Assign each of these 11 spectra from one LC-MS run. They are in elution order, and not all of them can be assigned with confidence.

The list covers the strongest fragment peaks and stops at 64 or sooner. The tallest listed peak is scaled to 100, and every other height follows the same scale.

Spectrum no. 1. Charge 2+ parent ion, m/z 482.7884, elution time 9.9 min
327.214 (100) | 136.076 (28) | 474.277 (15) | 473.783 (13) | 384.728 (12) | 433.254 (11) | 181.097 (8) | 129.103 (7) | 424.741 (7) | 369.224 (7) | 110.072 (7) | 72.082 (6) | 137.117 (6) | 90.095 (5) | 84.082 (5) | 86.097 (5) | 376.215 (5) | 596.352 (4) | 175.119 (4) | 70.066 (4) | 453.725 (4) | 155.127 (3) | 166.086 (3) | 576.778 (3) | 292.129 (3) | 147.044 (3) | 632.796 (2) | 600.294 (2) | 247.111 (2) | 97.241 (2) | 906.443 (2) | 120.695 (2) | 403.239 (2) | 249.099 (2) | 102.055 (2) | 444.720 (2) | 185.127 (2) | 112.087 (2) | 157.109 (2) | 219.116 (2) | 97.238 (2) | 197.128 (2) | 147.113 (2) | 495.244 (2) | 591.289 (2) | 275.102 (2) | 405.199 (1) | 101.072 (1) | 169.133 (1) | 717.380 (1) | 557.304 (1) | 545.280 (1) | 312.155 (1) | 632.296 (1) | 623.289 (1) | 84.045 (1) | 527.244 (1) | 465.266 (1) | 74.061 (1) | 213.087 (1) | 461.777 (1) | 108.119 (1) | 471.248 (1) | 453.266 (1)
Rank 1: VPDKRPPR
Estimated probability: 60%
Labelled peaks: 70.066 is immonium P, 72.082 is immonium V, 84.082 is immonium K-NH3, 112.087 is immonium R-NH3, 157.109 is y(1)-H2O, 169.133 is a(2), 175.119 is y(1), 197.128 is b(2), 213.087 is internal PD, 312.155 is b(3), 327.214 is y(5)++, 369.224 is y(3), 376.215 is y(6)-NH3++, 384.728 is y(6)++, 424.741 is y(7)-NH3++, 433.254 is y(7)++, 473.783 is prec-H2O++, 474.277 is prec-NH3++, 596.352 is b(5)

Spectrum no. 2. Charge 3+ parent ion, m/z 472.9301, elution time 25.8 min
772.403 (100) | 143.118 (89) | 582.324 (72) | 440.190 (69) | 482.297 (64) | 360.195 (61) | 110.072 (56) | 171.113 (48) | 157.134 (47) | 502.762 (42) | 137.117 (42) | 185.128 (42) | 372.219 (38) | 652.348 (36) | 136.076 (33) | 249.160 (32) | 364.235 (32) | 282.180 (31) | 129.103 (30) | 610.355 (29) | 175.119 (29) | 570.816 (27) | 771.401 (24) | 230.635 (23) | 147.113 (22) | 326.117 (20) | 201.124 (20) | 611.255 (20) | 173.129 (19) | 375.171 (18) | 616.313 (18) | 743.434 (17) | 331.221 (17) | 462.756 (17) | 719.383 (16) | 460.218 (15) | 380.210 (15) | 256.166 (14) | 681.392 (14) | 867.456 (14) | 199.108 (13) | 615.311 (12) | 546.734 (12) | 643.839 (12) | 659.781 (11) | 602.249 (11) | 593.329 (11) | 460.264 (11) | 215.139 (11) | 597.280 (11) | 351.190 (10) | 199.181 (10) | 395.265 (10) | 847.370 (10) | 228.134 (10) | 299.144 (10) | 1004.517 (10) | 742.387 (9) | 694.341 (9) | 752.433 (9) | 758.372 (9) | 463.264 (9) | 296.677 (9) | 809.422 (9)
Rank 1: no confident match

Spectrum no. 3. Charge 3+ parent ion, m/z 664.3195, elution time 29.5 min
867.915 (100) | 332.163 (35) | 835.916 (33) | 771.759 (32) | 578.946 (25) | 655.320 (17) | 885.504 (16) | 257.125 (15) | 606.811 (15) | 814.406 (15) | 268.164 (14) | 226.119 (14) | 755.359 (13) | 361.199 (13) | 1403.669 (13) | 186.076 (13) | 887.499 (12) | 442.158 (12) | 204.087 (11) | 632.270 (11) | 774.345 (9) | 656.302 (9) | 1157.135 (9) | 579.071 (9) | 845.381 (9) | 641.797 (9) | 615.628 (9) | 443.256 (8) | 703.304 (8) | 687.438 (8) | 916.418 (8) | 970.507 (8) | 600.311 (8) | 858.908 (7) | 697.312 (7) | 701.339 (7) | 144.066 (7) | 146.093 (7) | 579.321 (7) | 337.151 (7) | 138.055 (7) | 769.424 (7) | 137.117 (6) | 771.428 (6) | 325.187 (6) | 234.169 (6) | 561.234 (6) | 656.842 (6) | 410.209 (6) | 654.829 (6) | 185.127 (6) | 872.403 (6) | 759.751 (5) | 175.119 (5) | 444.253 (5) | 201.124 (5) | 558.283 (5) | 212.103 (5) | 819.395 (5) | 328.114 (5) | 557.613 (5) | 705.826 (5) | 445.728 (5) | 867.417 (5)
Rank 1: not identified

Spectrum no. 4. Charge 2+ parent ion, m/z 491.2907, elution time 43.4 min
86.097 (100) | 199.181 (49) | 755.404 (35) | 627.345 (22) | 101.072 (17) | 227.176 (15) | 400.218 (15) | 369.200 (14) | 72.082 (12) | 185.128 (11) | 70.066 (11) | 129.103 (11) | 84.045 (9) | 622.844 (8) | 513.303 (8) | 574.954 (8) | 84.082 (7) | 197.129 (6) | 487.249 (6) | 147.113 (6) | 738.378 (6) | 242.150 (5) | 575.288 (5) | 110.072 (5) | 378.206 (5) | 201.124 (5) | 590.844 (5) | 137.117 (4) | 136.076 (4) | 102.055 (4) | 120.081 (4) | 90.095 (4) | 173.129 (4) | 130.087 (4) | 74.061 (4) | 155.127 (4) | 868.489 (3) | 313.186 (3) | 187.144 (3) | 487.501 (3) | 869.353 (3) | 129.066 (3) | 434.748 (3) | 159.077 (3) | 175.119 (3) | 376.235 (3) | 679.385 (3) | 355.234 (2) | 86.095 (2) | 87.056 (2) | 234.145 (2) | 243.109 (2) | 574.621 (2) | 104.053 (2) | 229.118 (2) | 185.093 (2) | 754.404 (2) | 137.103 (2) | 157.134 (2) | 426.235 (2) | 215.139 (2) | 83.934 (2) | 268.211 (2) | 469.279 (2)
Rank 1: IGALNAPPTK
Estimated probability: 50%
Labelled peaks: 70.066 is immonium P, 74.061 is immonium T, 84.082 is immonium K-NH3, 86.097 is immonium L/I, 87.056 is immonium N, 129.103 is y(1)-H2O, 130.087 is y(1)-NH3, 147.113 is y(1), 242.150 is b(3), 355.234 is b(4), 426.235 is y(9)-NH3++, 434.748 is y(9)++, 469.279 is b(5), 513.303 is y(5), 627.345 is y(6), 868.489 is y(9)

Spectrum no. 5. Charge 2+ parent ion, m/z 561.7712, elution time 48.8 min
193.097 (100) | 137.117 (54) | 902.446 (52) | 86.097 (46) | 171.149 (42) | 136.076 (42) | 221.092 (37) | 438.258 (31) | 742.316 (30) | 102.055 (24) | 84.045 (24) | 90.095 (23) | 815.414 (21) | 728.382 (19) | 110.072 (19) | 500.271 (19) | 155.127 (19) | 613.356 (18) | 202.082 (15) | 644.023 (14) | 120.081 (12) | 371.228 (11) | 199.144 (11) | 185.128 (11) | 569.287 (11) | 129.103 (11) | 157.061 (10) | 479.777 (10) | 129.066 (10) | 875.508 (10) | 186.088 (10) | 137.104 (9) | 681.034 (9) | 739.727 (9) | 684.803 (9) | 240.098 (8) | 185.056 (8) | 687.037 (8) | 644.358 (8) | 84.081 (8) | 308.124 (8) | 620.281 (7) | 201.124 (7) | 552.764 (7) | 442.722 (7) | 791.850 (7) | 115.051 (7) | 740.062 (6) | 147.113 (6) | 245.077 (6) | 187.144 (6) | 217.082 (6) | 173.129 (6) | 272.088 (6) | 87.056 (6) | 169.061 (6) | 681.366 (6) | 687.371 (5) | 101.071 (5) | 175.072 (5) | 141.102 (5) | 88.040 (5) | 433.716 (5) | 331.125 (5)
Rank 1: no peptide assigned

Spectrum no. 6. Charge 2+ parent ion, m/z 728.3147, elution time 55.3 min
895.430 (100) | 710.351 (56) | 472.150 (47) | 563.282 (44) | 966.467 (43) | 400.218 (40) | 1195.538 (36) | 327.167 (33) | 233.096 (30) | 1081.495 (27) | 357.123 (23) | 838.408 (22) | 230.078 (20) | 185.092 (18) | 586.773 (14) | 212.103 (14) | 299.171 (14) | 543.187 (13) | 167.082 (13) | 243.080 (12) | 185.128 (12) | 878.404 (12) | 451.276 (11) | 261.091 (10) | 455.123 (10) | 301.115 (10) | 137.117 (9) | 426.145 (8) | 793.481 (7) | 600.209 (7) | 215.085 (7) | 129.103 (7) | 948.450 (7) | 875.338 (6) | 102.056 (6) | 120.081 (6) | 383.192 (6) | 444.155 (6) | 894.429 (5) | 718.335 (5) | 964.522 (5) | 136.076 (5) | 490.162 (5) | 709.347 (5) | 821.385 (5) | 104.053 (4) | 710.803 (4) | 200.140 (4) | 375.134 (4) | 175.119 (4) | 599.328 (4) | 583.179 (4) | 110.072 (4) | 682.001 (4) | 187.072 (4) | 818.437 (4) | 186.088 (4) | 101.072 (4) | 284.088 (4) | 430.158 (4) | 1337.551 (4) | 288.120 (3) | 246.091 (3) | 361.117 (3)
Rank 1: not identified

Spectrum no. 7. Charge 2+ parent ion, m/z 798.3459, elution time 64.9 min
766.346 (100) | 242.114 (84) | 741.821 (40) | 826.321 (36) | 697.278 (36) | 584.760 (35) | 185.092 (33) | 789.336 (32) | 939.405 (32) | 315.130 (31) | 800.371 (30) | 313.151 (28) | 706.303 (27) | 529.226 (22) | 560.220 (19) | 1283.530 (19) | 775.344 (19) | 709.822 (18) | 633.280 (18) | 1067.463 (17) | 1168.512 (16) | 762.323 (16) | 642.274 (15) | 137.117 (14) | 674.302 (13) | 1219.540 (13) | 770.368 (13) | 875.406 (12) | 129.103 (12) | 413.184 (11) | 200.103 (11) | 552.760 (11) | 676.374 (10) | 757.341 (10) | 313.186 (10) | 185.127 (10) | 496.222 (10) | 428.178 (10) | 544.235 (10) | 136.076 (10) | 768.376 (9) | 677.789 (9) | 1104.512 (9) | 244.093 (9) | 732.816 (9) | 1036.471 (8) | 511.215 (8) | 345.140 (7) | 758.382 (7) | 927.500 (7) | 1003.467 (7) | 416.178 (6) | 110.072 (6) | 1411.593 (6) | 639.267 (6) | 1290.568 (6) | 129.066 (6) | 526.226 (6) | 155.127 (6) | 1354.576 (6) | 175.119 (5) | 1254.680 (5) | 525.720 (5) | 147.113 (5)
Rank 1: not identified

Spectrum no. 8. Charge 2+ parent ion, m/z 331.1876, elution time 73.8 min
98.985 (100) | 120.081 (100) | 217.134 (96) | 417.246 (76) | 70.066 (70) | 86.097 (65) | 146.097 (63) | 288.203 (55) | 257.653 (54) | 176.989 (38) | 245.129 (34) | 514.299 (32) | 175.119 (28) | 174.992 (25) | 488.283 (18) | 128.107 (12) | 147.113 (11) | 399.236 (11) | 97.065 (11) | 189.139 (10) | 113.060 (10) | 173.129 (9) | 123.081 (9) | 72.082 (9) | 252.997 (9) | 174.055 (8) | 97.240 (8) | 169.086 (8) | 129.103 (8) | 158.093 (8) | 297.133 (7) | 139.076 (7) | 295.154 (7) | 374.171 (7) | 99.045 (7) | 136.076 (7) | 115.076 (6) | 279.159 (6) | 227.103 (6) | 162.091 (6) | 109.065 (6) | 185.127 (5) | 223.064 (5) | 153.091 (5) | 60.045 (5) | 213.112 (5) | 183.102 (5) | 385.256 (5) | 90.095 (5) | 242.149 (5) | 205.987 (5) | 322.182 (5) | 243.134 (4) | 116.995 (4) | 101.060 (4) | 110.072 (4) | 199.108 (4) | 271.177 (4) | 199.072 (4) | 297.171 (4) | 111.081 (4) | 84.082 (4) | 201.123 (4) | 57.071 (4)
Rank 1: no peptide assigned

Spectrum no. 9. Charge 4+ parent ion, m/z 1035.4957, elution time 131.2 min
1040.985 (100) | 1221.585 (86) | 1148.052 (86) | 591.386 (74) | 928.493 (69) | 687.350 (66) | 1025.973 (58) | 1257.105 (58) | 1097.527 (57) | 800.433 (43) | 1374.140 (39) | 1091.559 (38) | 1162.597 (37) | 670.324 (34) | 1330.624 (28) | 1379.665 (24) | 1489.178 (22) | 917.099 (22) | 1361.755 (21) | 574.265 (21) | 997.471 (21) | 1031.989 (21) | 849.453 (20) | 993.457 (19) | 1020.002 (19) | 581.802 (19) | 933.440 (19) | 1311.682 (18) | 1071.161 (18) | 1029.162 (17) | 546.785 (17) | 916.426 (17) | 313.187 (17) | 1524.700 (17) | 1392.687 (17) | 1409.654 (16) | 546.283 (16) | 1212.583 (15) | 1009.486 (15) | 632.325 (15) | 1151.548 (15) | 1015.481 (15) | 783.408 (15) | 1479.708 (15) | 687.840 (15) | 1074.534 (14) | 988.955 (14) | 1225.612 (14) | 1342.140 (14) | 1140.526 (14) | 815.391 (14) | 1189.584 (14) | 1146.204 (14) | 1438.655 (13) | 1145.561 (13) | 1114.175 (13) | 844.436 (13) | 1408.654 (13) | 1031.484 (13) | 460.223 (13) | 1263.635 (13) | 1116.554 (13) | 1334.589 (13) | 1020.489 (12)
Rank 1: not identified

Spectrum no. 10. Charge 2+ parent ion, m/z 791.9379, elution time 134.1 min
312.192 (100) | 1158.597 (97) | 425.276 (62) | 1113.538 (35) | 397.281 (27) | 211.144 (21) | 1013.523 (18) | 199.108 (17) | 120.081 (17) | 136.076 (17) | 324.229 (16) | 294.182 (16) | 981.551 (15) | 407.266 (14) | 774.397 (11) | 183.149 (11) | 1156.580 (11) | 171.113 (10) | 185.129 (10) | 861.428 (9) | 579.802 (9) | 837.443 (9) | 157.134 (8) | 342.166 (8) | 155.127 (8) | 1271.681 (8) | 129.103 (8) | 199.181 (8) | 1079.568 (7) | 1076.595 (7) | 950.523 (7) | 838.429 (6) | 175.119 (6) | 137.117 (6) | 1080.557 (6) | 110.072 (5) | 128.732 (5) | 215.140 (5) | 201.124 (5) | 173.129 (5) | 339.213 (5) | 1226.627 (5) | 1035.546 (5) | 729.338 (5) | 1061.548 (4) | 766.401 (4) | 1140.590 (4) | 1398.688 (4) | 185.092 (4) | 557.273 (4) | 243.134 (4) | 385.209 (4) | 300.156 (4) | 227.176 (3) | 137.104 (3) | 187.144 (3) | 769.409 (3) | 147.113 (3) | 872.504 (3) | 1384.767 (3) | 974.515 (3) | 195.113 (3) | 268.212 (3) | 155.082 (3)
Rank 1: none found

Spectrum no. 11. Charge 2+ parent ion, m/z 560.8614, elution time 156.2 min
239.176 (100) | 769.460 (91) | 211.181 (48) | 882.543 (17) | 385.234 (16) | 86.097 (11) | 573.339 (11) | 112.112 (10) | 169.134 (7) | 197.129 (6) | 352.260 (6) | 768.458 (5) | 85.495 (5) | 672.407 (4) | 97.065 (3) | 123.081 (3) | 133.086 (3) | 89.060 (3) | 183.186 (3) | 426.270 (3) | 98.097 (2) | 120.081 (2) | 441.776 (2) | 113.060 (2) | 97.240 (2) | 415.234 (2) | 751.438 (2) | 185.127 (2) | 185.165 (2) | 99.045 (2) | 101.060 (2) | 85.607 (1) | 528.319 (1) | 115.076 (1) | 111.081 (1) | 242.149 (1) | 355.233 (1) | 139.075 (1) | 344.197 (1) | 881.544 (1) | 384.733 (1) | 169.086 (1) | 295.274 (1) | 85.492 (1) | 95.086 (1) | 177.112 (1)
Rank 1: unknown

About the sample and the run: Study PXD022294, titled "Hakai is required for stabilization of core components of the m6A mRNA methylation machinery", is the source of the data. The material is from Drosophila melanogaster. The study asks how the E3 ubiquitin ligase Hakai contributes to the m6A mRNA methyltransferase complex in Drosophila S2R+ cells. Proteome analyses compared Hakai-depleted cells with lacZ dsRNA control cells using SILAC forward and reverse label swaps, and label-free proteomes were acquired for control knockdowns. The sample: strain: S2R+; material: cells; silac mix: Hakai knockdown (heavy) vs lacZ control knockdown (light), forward. Peptides were produced with trypsin as the protease. Instrument: Q Exactive Plus; fragmentation: HCD.